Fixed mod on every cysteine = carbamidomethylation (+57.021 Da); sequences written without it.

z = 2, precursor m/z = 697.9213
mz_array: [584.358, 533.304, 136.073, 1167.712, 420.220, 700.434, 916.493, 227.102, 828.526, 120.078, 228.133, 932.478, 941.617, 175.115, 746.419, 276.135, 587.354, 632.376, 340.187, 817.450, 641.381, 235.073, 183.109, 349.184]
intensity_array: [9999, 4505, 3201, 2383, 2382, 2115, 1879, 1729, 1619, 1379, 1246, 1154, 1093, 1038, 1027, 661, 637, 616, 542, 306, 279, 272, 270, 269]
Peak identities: internal PE = 227.102; b2 = 228.133; internal PEL = 340.187; y10^2+ = 584.358; y5 = 587.354; y11-H2O^2+ = 632.376; y11^2+ = 641.381; y6 = 700.434; y7 = 828.526; y8 = 941.617; y10 = 1167.712
Top hit: LNPELKIEGLLR [0.99]
Modified residues: none
Molecular formula: C63H111N17O18
Monoisotopic mass: 1393.8293 Da
Mass error: -0.9 ppm
Explained intensity: 55%
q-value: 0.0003
From protein: Uncharacterized protein PP_0002 (PP_0002, P0A149)
Position in protein: 172-183
Organism: Pseudomonas putida
Residues whose order the peaks leave open: P3-E4, E8-R12

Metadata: The sample was sourced from Pseudomonas putida KT2440. Experimental condition: strain: PaW85 (KT2440 isogenic); material: whole cells; genotype: wild type; medium: M9 glucose + casamino acids; time: mid-log phase. Peptides were generated by digestion with trypsin. Spectra were acquired on LTQ Orbitrap XL.